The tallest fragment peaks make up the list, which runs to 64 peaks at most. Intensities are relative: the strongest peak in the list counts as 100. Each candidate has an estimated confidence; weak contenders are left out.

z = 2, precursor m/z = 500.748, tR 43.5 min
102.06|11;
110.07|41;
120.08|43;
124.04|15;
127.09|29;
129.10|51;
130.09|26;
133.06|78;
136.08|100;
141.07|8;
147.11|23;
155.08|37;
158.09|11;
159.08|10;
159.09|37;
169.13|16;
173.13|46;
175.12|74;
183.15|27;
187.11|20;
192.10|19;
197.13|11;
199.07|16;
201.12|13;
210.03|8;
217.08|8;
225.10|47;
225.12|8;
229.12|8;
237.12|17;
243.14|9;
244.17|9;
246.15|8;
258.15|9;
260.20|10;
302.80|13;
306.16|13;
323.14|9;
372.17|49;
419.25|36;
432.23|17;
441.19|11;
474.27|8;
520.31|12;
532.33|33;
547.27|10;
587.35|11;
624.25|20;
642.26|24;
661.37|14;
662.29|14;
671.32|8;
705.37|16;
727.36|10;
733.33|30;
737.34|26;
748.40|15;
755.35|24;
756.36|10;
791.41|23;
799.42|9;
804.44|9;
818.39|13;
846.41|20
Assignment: GPLADDWAR
How sure: confident
Other candidates: none in contention
Intensity explained: 22%
Cleavages seen: 7 of 8
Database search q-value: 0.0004
Observed mass: 999.481 Da
Labelled peaks:
175.12	y1
159.09	immonium W
155.08	b2
733.33	y6
127.09	a2
755.35	b7
846.41	y7
432.23	y3
662.29	y5
158.09	y1-NH3
547.27	y4
323.14	y5-NH3^2

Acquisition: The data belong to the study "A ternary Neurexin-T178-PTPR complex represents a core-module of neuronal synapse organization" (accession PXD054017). Species in the dataset: Mus musculus and Rattus norvegicus. The peptides result from digestion with trypsin. Fragmentation by HCD.